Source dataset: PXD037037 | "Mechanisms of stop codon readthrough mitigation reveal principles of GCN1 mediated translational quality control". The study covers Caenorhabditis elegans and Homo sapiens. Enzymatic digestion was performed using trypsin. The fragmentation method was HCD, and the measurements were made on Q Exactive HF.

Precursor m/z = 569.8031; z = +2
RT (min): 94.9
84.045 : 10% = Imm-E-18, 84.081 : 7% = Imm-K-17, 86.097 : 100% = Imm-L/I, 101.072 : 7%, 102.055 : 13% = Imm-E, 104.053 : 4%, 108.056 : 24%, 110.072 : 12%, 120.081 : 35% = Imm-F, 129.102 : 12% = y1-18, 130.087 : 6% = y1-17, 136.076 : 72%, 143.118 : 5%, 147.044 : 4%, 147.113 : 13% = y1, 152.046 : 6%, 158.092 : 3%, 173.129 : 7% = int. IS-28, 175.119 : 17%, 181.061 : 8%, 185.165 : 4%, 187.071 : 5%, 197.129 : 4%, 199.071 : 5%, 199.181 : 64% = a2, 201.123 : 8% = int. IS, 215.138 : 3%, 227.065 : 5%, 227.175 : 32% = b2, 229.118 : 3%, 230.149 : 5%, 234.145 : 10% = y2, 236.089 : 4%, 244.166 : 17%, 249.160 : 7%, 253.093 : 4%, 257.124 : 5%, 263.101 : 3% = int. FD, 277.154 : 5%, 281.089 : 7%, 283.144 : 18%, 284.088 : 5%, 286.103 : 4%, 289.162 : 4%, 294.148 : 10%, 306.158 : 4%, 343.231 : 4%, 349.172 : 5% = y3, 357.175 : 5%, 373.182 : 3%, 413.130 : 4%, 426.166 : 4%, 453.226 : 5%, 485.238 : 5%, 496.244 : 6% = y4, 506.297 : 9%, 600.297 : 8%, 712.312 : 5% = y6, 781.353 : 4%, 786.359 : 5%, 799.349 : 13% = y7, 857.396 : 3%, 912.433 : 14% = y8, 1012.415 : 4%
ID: LLISSEFDSK (prob. 0.99)
Chemical formula: C51H83N11O18
Monoisotopic mass: 1137.5918 Da
Matched intensity: 51%
Source protein: Sterol regulatory element-binding protein cleavage-activating protein (scp-1, Q18968)
Taxon: Caenorhabditis elegans